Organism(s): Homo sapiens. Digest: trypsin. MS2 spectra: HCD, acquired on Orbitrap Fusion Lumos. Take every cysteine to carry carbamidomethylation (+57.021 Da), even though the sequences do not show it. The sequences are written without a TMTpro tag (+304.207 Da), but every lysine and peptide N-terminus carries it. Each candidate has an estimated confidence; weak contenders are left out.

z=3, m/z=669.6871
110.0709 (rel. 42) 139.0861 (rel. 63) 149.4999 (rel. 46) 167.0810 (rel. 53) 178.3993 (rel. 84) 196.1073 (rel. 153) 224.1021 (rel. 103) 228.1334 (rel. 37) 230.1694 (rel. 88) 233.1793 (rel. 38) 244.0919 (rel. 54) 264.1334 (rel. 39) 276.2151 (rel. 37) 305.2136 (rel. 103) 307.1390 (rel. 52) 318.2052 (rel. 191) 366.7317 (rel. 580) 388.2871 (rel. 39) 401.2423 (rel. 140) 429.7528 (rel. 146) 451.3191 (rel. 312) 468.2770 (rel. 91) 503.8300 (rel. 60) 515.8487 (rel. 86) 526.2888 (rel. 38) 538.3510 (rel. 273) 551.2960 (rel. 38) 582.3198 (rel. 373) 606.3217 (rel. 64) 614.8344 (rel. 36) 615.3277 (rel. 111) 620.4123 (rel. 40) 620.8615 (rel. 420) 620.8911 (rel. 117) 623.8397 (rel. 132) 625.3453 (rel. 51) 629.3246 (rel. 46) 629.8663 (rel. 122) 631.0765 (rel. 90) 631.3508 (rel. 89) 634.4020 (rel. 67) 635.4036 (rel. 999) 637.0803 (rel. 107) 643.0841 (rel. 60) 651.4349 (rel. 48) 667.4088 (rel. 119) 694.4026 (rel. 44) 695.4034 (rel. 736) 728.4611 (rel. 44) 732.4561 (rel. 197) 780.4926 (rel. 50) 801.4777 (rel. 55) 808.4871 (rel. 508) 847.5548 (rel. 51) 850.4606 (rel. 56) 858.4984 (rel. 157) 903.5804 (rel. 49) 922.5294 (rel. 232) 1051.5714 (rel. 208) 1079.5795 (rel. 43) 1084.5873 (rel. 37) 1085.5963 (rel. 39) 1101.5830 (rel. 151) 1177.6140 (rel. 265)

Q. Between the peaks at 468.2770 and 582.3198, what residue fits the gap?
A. The residue mass of asparagine (N) is 114.0429, which matches the gap of 114.0428.

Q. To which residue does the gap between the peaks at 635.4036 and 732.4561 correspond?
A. The gap equals 97.0525 and corresponds to proline (P), which has a residue mass of 97.0528.

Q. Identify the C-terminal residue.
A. That is lysine (K).

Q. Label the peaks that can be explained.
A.
451.3191 y1 +K
538.3510 y2 +S
635.4036 y3 +P
318.2052 y3++
732.4561 y4 +P
366.7317 y4++
468.2770 b1 +Y
582.3198 b2 +N
695.4034 b3 +L
808.4871 b4 +I
922.5294 b5 +N
1051.5714 b6 +E
801.4777 y5-H3PO4
401.2423 y5-H3PO4++
858.4984 y6-H3PO4
429.7528 y6-H3PO4++
1101.5830 y8-H3PO4
551.2960 y8-H3PO4++
1177.6140 b8-H3PO4
667.4088 a3
780.4926 a4
228.1334 int NL
244.0919 int NE
305.2136 whole tag

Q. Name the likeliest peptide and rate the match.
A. YNLINEGS[Phospho]PPSK
Match confidence: confident, 99%

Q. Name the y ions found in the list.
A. y1, y2, y3 and y4.

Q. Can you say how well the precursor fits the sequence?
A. A theoretical m/z of 669.6863 puts the error at +1.2 ppm.